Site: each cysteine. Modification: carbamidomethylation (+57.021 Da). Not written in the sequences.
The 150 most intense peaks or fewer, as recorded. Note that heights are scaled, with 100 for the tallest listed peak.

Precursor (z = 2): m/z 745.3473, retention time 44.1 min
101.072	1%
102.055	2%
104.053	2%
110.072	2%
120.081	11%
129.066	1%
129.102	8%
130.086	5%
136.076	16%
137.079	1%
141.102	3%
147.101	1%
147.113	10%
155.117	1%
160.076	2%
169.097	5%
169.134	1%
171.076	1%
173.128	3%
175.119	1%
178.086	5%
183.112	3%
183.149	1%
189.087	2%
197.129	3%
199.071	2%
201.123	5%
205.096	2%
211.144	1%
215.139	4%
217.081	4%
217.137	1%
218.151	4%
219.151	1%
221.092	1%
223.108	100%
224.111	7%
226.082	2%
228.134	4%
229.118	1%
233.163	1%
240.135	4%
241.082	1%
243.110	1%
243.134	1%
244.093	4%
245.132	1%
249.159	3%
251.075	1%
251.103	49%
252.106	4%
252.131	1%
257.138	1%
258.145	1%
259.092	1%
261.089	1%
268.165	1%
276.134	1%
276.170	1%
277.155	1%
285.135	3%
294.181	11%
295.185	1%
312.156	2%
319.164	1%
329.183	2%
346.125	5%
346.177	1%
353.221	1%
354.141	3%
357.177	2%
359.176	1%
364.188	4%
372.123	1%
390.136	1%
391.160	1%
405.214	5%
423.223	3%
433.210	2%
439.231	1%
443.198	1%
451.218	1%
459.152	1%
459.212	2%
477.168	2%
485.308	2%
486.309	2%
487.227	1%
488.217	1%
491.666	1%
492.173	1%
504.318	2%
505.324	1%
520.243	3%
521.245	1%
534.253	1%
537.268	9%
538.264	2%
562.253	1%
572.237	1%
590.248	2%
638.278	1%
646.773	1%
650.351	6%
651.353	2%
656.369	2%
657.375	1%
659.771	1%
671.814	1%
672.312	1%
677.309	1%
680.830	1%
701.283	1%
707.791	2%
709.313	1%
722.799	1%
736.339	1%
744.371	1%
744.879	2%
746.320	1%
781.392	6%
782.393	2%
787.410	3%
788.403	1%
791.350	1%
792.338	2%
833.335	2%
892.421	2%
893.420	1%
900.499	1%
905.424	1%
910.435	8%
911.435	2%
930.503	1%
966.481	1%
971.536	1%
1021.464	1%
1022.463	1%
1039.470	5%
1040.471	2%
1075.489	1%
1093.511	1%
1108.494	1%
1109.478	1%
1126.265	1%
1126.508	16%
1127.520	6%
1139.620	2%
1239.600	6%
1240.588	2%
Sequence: SYLSEEMLNEFK
Reliability: 99%
Modified residues: none; Formula: C66H100N14O23S; Calculated monoisotopic mass: 1488.6806 Da; Error: -0.4 ppm; Matched intensity: 74%; Protein: Troponin C, skeletal muscle (TNNC2, B9EP57); Precursor neutral mass: 1488.680 Da; Residues the ladder does not order: S1-Y2
Peak assignments: y_1+ 147.113; y_2+ 294.181; y_3+ 423.223; y_4+ 537.268; y_5+ 650.351; y_6+ 781.392; y_7+ 910.435; y_8+ 1039.470; y_8++ 520.243; y_9+ 1126.508; y_10+ 1239.600; b_2+ 251.103; b_3+ 364.188; b_4+ 451.218; y_1-H2O+ 129.102; y_1-NH3+ 130.086; y_2-H2O+ 276.170; y_2-NH3+ 277.155; y_3-H2O+ 405.214; y_7-H2O+ 892.421; y_8-H2O+ 1021.464; y_9-H2O+ 1108.494; y_9-NH3+ 1109.478; b_3-H2O+ 346.177; b_4-H2O+ 433.210; b_5-H2O+ 562.253; a_2+ 223.108; precursor-H2O++ 736.339; internal LS-CO 173.128; internal LS-H2O 183.112; internal SE-CO 189.087; internal SE-H2O 199.071; internal LS 201.123; internal SE 217.081; internal ML-CO 217.137; internal NE-H2O 226.082; internal LN 228.134; internal EE-H2O 241.082; internal NE 244.093; internal ML 245.132; internal EE 259.092; internal EM 261.089; internal SEE 346.125; internal LNE 357.177; internal MLN 359.176; internal EEM-H2O 372.123; internal EEM 390.136; internal NEF 391.160; internal LSEE 459.212; internal SEEM 477.168; internal EMLN 488.217; Imm-E 102.055; Imm-M 104.053; Imm-F 120.081; Imm-Y 136.076; Imm-Y isotope 137.079; a_2+ isotope 224.111; b_2+ isotope 252.106; y_2+ isotope 295.185; y_5+ isotope 651.353; y_6+ isotope 782.393; y_7-H2O+ isotope 893.420; y_7+ isotope 911.435; y_8-H2O+ isotope 1022.463; y_8+ isotope 1040.471; y_9+ isotope 1127.520

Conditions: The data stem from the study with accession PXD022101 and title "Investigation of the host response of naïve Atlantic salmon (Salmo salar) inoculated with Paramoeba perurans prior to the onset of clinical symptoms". The biological source of the sample is Salmo salar. Experimental condition: material: blood serum. The proteins were cleaved with trypsin. Tandem mass spectra were obtained on Q Exactive by means of HCD fragmentation.